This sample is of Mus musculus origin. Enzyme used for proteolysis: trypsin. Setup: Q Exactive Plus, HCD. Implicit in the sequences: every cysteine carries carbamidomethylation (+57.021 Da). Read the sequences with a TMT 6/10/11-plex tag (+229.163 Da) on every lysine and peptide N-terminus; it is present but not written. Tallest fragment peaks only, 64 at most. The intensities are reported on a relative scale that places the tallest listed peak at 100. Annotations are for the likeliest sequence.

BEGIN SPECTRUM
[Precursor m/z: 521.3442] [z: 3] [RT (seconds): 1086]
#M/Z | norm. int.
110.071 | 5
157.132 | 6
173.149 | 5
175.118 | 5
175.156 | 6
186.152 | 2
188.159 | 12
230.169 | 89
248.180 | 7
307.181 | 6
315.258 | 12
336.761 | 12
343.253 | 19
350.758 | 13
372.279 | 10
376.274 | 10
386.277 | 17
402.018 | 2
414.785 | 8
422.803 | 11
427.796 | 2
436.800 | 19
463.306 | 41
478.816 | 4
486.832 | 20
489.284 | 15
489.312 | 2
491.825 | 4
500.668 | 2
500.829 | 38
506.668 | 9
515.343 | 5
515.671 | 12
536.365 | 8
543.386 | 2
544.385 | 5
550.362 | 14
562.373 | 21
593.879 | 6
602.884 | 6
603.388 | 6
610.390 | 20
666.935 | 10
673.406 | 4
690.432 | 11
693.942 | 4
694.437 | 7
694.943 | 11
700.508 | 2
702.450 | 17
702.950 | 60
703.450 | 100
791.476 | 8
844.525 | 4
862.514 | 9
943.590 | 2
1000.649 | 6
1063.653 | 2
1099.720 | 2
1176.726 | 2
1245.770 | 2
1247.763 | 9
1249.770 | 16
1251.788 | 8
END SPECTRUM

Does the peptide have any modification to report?
The answer is no.

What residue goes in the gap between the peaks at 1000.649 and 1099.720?
Subtraction gives 99.071, which matches the residue mass of valine (V) (99.068).

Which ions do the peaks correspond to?
376.274 [y1 +K], 463.306 [y2 +S], 562.373 [y3 +V], 690.432 [y4 +Q], 791.476 [y5 +T], 862.514 [y6 +A], 610.390 [y7²⁺ +K], 343.253 [b1 +L], 700.508 [b2 +K], 350.758 [b2²⁺], 386.277 [b3²⁺ +A], 436.800 [b4²⁺ +T], 1000.649 [b5 +Q], 500.829 [b5²⁺], 1099.720 [b6 +V], 550.362 [b6²⁺], 593.879 [b7²⁺ +S], 673.406 [y4-NH3], 427.796 [b4-H2O²⁺], 491.825 [b5-H2O²⁺], 315.258 [a1], 515.343 [parent-H2O³⁺], 515.671 [parent-NH3³⁺], 230.169 [whole tag]

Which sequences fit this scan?
LKATQVSK
Reliability: 0.99
Competing matches: none

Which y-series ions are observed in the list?
y1, y2, y3, y4, y5, y6 and y7.

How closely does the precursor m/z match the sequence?
From the calculated m/z, 521.3463, an error of -4.1 ppm follows.

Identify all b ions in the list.
b1, b2, b3, b4, b5, b6 and b7.

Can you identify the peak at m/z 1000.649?
The peak at m/z 1000.649 is the ion b5, which here means the first 5 residues (LKATQ), charge 1+.